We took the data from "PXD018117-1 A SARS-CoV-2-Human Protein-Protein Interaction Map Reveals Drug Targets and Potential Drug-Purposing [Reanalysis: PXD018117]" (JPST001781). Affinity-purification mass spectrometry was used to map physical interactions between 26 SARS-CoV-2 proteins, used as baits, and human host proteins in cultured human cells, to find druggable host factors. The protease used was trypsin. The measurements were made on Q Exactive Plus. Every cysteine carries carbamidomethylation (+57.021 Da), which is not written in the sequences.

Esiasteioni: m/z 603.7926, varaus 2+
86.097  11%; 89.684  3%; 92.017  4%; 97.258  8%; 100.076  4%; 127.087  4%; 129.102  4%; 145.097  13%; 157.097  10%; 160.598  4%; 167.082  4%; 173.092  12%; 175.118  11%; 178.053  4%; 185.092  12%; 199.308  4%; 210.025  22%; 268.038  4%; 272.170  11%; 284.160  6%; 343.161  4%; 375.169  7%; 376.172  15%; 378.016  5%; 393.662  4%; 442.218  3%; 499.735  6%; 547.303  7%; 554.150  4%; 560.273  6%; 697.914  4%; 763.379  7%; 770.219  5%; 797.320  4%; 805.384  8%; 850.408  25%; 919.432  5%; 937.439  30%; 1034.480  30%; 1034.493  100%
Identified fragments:
mz,ion
175.118,y1 +R
547.303,y4 +QML
763.379,y6 +TD
850.408,y7 +S
937.439,y8 +S
1034.493,y9 +P
173.092,b2 +AT
919.432,y8-H2O
145.097,a2
157.097,internal-PS-CO
167.082,internal-PS-H2O
185.092,internal-PS
86.097,L/I immonium
Ranking: {"ATPSSTDQMLR": "99%"}
PTMs: none
Explained intensity: 57%
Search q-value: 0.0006
Observed mass: 1205.571 Da
Order not fixed by the main ion series: A1-T2, T6-D7, Q8-L10